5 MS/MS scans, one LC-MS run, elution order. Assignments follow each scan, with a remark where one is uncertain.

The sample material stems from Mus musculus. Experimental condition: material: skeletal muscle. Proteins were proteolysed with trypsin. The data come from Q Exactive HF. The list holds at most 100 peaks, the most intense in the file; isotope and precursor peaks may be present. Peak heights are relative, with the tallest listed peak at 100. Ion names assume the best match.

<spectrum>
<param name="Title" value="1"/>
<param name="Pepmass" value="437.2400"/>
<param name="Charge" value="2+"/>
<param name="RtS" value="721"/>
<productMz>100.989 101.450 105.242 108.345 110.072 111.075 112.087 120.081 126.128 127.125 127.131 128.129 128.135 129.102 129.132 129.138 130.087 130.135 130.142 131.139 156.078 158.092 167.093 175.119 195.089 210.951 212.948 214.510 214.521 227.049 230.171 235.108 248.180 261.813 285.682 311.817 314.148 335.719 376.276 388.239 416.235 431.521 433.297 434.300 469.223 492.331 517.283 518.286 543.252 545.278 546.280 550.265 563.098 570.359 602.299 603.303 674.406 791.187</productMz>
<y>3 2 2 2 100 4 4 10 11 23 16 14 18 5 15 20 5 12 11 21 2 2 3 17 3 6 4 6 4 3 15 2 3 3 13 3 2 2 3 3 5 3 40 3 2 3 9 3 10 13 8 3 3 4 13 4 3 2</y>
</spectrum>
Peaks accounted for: no ion series assigned
Candidate: unassigned

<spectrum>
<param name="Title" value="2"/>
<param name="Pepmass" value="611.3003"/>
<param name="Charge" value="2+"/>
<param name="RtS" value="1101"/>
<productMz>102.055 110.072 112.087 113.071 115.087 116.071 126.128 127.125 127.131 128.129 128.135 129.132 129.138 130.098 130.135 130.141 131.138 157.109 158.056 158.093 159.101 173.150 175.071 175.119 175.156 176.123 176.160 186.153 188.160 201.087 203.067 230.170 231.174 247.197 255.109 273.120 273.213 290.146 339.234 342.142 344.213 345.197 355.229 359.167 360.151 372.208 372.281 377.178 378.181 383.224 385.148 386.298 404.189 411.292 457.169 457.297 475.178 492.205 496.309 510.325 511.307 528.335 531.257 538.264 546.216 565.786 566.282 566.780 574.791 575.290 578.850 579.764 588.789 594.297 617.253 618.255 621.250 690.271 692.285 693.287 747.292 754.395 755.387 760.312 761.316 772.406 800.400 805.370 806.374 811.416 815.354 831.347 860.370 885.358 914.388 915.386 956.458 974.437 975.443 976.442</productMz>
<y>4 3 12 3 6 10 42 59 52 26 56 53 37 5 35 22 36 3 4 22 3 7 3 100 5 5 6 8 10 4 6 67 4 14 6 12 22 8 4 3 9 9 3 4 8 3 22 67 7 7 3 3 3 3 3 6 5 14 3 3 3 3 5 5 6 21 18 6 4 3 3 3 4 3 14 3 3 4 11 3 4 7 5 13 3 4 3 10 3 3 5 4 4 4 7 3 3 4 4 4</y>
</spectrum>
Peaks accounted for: no ion series assigned
Candidate: no peptide assigned

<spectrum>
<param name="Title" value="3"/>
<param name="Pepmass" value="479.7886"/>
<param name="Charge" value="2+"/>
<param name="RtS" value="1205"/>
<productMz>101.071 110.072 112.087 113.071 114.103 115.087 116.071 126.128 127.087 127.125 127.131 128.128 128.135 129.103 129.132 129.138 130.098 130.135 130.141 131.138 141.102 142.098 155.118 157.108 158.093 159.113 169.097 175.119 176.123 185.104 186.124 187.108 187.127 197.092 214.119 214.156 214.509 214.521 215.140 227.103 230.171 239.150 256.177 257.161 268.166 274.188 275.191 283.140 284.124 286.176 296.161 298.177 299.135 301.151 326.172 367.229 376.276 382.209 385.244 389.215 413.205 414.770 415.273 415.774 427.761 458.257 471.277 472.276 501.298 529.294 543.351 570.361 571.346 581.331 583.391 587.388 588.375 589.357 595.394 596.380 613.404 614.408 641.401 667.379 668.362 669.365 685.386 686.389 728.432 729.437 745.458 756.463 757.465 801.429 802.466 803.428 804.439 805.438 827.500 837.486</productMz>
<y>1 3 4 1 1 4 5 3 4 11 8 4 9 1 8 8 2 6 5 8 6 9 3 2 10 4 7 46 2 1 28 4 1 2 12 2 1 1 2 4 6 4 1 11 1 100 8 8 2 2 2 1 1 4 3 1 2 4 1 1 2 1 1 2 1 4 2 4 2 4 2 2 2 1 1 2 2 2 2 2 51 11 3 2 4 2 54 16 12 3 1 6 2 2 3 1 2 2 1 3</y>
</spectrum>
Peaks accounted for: no ion series assigned
Candidate: not identified

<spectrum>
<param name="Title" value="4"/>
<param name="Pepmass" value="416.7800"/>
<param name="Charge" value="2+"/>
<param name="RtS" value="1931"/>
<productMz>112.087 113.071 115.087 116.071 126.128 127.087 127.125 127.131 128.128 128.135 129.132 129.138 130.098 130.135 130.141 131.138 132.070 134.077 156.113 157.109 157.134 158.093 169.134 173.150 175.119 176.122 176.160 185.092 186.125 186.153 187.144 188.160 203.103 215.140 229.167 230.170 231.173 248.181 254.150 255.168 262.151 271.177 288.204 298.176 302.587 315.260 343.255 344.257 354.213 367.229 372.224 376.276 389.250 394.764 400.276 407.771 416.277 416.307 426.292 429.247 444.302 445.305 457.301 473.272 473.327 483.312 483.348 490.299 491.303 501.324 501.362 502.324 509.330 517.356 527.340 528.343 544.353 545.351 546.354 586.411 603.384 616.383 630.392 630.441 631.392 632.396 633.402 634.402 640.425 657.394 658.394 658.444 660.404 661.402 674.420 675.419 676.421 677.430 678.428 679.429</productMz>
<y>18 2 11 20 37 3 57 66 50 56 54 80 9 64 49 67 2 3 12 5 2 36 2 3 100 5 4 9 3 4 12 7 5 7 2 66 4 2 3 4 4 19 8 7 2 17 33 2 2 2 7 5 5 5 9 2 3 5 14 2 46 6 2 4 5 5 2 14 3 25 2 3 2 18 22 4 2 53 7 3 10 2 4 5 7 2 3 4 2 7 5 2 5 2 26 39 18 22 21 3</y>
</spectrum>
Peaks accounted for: no ion series assigned
Candidate: unassigned

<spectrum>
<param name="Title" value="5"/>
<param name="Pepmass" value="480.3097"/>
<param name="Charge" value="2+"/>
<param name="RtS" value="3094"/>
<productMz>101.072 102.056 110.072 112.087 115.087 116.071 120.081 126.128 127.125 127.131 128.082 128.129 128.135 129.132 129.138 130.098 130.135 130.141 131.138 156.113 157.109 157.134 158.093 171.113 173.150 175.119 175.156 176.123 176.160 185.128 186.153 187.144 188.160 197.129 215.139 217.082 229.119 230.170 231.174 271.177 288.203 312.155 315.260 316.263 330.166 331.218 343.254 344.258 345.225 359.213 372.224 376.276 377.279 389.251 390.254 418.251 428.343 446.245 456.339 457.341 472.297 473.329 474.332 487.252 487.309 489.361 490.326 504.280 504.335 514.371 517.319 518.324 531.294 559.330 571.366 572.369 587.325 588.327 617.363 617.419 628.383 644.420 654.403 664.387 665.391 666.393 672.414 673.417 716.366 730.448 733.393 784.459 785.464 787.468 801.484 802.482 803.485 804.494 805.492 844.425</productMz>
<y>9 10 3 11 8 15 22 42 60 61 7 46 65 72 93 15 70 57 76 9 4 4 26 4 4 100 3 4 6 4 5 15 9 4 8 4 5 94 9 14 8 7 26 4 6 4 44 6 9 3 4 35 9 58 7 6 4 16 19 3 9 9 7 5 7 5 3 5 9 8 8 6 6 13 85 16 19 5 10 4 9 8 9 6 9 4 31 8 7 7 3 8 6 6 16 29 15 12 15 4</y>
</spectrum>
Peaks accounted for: no ion series assigned
Candidate: unknown